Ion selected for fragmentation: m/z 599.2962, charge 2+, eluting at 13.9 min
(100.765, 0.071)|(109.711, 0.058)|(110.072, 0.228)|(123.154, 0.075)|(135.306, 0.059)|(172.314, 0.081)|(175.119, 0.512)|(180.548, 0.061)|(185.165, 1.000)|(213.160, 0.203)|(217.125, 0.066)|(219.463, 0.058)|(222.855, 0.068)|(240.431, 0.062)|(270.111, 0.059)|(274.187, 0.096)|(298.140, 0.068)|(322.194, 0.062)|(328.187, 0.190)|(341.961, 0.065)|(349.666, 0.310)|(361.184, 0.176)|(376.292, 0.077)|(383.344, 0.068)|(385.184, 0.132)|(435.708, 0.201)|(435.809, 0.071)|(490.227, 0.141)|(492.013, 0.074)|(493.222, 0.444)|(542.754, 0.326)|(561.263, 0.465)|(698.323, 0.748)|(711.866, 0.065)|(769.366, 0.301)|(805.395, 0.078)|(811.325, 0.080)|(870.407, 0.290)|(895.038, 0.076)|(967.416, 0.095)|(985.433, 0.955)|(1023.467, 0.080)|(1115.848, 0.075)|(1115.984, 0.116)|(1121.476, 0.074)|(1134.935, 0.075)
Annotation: 110.072 immonium H, 175.119 y1, 185.165 a2, 213.160 b2, 328.187 b3, 349.666 y6++, 361.184 y3, 385.184 y7++, 435.708 y8++, 490.227 y4, 493.222 y9++, 542.754 y10++, 561.263 y5, 698.323 y6, 769.366 y7, 870.407 y8, 967.416 y9-H2O, 985.433 y9, 1023.467 b10
Top hit: LVDTAHAEADR (99%)
PTMs: none | Calculated mass: 1196.5786 Da | Precursor mass error: -0.6 ppm | Intensity explained: 78% | Bonds covered: 9 of 10 | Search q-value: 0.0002 | Protein match: Uncharacterized protein Rv2927c (Rv2927c, P9WL15) | Protein positions: 189-199 | Protein's organism: Mycobacterium tuberculosis | Observed mass: 1196.578 Da | Residues the ladder does not order: A9-D10

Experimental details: Organisms in this study: Homo sapiens and Mycobacterium tuberculosis H37Rv. The sample: material: exhaled breath condensate; extract: total protein, trypsin digest. Protein digestion was performed with trypsin. Instrument of acquisition: Q Exactive HF-X.